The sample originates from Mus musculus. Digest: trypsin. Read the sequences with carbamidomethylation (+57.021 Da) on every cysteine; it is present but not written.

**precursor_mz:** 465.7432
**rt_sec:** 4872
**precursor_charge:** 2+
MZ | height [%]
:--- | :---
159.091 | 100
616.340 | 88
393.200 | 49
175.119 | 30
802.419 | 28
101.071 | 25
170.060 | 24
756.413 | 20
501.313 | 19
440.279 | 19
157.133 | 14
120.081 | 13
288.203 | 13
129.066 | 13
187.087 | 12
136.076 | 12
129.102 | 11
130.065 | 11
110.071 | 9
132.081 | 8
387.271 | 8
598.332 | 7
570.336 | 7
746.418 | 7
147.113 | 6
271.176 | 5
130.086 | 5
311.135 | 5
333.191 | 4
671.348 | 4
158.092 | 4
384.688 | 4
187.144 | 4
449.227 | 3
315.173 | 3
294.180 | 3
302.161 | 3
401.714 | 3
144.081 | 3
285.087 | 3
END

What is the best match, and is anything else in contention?
GAWS[Formyl]NVLR
Certainty: highly likely
Alternative assignments: none

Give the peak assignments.
101.07,a2
129.07,b2
158.09,y1-NH3
159.09,W immonium
175.12,y1
271.18,y2-NH3
288.20,y2
387.27,y3
393.20,y6-NH3^2
401.71,y6^2
501.31,y4
598.33,y5-H2O
616.34,y5
802.42,y6